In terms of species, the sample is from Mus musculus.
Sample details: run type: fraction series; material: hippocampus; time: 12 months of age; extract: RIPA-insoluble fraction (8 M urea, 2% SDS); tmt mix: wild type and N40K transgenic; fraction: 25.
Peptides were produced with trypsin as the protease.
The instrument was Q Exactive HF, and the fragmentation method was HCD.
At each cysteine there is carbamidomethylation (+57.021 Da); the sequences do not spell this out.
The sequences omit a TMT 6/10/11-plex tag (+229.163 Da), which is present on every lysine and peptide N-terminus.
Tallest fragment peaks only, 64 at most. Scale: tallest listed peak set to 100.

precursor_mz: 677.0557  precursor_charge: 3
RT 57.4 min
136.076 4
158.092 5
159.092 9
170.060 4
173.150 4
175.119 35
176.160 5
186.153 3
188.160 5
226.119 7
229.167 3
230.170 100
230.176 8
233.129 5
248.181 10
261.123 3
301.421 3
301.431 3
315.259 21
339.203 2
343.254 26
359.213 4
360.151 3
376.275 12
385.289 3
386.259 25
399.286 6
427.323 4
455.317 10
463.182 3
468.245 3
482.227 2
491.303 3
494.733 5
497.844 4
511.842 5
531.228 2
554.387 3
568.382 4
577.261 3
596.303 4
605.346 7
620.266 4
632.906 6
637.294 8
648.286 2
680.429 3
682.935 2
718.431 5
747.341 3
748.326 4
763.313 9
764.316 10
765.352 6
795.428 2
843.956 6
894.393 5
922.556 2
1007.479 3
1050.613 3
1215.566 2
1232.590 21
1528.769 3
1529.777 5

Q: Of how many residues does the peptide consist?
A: Number of residues: 13.

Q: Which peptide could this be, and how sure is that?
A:
1. LPKPQLEQPYSDR [almost certain]

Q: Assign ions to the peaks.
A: 136.076: imm. Y, 158.092: y1-NH3, 175.119: y1, 230.170: intact tag, 315.259: a1, 339.203: int(PQL), 343.254: b1, 360.151: y3-NH3, 399.286: b3++, 463.182: int(PYSD), 468.245: int(PQLE), 511.842: b5++, 568.382: b6++, 596.303: int(PQLEQ), 620.266: y5-NH3, 632.906: b7++, 637.294: y5, 680.429: int(PKPQ), 747.341: y6-H2O, 748.326: y6-NH3, 765.352: y6, 795.428: y11++, 843.956: y12++, 894.393: y7, 922.556: int(PKPQLE), 1007.479: y8, 1215.566: y10-NH3, 1232.590: y10

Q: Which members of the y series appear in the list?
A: y1, y5, y6, y7, y8, y10, y11 and y12.